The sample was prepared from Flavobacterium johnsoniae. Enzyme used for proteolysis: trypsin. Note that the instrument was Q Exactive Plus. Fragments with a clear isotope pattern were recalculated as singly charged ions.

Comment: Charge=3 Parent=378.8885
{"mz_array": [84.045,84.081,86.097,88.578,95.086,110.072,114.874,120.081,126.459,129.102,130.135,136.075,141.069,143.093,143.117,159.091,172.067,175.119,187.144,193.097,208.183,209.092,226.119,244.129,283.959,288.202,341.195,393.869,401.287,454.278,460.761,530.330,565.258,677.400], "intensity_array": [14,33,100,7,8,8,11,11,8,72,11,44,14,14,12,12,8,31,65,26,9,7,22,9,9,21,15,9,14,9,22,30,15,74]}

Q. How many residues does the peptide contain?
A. Its length is 9 residues.

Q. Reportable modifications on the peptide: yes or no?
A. No modifications to list.

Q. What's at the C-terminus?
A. R, that is, arginine.

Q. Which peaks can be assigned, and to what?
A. 86.097 = immonium L/I; 677.400 = y5; 187.144 = a2; 84.081 = immonium K-NH3; 175.119 = y1; 530.330 = y4; 460.761 = y7++; 288.202 = y2; 84.045 = immonium E-H2O; 401.287 = y3; 120.081 = immonium F; 244.129 = int. DK

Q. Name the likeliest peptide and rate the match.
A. TLDKFEIIR (99%)